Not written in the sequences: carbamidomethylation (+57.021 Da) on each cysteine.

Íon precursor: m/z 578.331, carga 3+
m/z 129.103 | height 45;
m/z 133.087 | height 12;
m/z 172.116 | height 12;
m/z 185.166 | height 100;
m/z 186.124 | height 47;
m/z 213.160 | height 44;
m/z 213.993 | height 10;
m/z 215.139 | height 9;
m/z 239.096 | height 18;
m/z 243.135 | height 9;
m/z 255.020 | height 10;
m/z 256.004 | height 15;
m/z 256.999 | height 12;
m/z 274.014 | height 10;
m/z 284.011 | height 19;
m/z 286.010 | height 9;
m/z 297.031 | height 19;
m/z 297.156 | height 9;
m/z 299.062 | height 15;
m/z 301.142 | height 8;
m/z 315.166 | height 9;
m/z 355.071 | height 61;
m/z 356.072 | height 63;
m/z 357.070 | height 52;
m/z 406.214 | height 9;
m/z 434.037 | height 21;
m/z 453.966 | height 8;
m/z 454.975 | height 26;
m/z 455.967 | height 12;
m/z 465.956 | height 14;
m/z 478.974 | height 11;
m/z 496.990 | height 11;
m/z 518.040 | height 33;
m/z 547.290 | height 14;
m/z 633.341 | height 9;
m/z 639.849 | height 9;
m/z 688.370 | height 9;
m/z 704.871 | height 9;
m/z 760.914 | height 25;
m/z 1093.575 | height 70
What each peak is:
  129.103 y1-H2O
  185.166 a2
  213.160 b2
  297.156 internal EGK-H2O
  315.166 internal EGK
  406.214 y3
  547.290 y9++
  633.341 y5
  639.849 y11++
  688.370 internal PYTVNL
  760.914 y13++
  1093.575 y9
Proposed sequence: IVIEGKPYTVNLMQK
Confidence: highly likely, 90%
Mods: none
Formula: C79H133N19O22S
Calculated mass: 1731.9593 Da
Explained intensity: 39%
Taxon: Homo sapiens
Precursor neutral mass: 1731.971 Da
Residues the ladder does not order: I1-V2, I3-E4, G5-K6, P7-V10, N11-L12, M13-K15

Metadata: Sample organism: Homo sapiens. Peptides were generated by digestion with trypsin. Fragmentation method: HCD.